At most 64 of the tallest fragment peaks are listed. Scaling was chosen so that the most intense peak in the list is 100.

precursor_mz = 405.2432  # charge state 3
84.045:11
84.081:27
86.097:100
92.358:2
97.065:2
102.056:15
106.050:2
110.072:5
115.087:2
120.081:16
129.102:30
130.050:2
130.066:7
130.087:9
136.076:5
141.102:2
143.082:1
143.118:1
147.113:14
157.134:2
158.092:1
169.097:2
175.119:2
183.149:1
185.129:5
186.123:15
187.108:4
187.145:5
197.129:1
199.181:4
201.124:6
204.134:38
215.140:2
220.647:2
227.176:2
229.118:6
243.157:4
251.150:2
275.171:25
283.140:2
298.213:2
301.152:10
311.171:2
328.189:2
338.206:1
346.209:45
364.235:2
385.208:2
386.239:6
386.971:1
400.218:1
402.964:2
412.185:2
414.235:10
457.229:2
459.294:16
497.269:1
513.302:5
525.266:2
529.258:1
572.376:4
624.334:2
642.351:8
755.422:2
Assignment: GKDIVELIAAGK
Conf.: 99%
Modified residues: none; Precursor mass error: -0.0 ppm; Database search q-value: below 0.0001; Protein's organism: Glycine max; Order not shown by the fragments: G1-K2
Ions assigned: 147.113 y1, 204.134 y2, 275.171 y3, 346.209 y4, 459.294 y5, 572.376 y6, 186.123 b2, 301.152 b3, 414.235 b4, 513.302 b5, 642.351 b6, 755.422 b7, 129.102 y1-H2O, 130.087 y1-NH3, 187.108 y2-NH3, 169.097 b2-NH3, 283.140 b3-H2O, 624.334 b6-H2O, 386.239 a4, 115.087 int(AA-CO), 143.082 int(AA), 157.134 int(IA-CO), 185.129 int(IA), 199.181 int(LI-CO), 201.124 int(DI-CO), 227.176 int(LI), 229.118 int(DI), 298.213 int(LIA), 328.189 int(DIV), 457.229 int(DIVE), 84.045 Imm-E-H2O, 84.081 Imm-K-NH3, 86.097 Imm-L/I, 102.056 Imm-E

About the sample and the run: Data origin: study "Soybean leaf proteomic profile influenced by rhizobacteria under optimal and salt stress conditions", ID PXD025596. Organism: Glycine max. Conditions of this sample: material: leaf; setting: growth chamber, vermiculite; time: 28 days after planting. Enzyme used for proteolysis: trypsin. The instrument was Q Exactive HF.